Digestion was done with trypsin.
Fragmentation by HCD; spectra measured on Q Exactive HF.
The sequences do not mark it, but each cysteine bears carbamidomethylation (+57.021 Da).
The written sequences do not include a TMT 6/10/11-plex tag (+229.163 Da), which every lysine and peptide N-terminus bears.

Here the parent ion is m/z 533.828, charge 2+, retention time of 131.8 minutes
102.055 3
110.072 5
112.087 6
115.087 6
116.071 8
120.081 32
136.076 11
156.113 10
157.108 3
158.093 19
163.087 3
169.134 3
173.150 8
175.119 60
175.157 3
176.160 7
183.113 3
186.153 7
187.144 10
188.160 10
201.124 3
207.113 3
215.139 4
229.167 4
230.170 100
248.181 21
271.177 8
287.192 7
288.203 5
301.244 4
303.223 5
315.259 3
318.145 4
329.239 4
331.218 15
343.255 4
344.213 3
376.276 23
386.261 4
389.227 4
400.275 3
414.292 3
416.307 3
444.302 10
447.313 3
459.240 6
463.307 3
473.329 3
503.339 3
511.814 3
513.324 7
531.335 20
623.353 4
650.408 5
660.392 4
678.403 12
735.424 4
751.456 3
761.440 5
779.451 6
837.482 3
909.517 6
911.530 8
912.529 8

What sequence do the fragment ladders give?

The uncharged mass of the precursor at m/z 533.828 (2+) is 1065.641 Da.

y series, reading in from the C-terminus, initial value water plus a proton (19.018):
y1 175.119: +156.101 = R
y2 288.203: +113.084 = L/I
y? 623.353: +335.150 = a gap, not read here
Taking the last y ion from MH+ leaves 443.30 = a gap consistent with L/I + T, after taking off the terminal +229.16

From a start of one proton (1.007), the b ions read from the N-terminal end:
b1 331.218: +330.211 = T with the terminal +229.16
b2 444.302: +113.084 = L/I
b3 531.335: +87.033 = S
b4 678.403: +147.068 = F
b5 779.451: +101.048 = T
Interval from the last b ion to the full peptide (MH+ less H2O): 269.19 = a gap consistent with L/I + R

It matches TLSFTLR, which is 1065.639 Da by calculation. Note that the steps do not separate L from I.

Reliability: 95%
Annotation: 175.12 y1 +R | 288.20 y2 +L | 623.35 y5 +SFT | 331.22 b1 +T | 444.30 b2 +L | 531.34 b3 +S | 678.40 b4 +F | 779.45 b5 +T | 157.11 y1-H2O | 158.09 y1-NH3 | 271.18 y2-NH3 | 513.32 b3-H2O | 660.39 b4-H2O | 761.44 b5-H2O | 303.22 a1 | 416.31 a2 | 503.34 a3 | 650.41 a4 | 751.46 a5 | 112.09 immonium R-NH3 | 120.08 immonium F | 230.17 intact tag